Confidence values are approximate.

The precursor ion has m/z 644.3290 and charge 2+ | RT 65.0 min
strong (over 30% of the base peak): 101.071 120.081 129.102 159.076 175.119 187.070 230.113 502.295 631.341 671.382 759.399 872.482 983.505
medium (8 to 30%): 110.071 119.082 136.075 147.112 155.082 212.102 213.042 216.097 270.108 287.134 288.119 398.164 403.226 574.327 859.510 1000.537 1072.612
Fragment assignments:
- y1 +R, 175.119
- y3 +LD, 403.226
- y4 +V, 502.295
- y5 +E, 631.341
- y6 +Q, 759.399
- y7 +L, 872.482
- y8 +Q, 1000.537
- b2 +DA, 187.070
- b3 +T, 288.119
- y8-NH3, 983.505
- b3-H2O, 270.108
- b4-H2O, 398.164
- a2, 159.076
- internal-TQ-H2O, 212.102
- internal-TQ, 230.113
- imm Q, 101.071
Possible peptides: {"DATQLQEVLDR": 0.99}
PTMs: none | Calculated monoisotopic mass: 1286.6466 Da | Mass error: -2.5 ppm | Matched intensity: 69% | Cleavages seen: 8 of 10 | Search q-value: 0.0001 | Observed mass: 1286.643 Da | Stretches of unproven order: D1-A2, L9-D10

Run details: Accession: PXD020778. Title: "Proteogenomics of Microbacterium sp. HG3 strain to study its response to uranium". The origin of the sample is Microbacterium sp. The proteins had been digested by trypsin. The peptides were measured on Q Exactive HF.